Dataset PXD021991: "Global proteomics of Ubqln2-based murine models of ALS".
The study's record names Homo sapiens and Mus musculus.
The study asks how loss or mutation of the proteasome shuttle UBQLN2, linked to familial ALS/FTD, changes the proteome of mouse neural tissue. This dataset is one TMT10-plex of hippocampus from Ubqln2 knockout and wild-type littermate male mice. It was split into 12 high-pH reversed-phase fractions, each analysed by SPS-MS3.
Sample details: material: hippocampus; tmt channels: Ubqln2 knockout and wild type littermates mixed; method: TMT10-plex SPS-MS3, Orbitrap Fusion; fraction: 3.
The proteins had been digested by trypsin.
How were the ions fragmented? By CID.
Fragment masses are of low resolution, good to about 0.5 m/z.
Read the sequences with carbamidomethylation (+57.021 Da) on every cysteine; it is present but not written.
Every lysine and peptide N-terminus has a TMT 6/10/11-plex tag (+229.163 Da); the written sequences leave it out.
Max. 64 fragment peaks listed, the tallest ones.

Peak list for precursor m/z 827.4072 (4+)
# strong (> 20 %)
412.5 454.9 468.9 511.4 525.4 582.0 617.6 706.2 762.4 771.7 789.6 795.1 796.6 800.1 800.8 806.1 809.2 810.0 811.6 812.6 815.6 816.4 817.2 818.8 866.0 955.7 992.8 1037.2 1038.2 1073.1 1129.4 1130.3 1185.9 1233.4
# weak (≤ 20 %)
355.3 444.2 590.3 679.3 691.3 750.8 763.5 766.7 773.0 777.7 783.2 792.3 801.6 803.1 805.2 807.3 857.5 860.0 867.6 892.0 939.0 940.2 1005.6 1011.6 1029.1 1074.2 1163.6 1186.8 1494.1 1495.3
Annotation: 691.3 -> y7+, 762.4 -> y8+, 866.0 -> y16++, 1037.2 -> y19++, 1073.1 -> y20++, 1129.4 -> y21++, 1185.9 -> y22++, 444.2 -> b2+, 355.3 -> b5++, 412.5 -> b6++, 468.9 -> b7++, 525.4 -> b8++, 582.0 -> b9++, 617.6 -> b10++, 892.0 -> b23+++, 763.5 -> y8+ isotope
Interpretation: VDAHGNILLAPMDVHNEM(ox)NEVAGSVGDTR
Reliability: likely, 70%
Competing matches: VDAHGNILLAPM(ox)DVHNEMNEVAGSVGDTR (unlikely, 25%)
Same sequence; the site is what is uncertain.
From protein: Gamma-aminobutyric acid receptor subunit beta-3 (Gabrb3, P63080)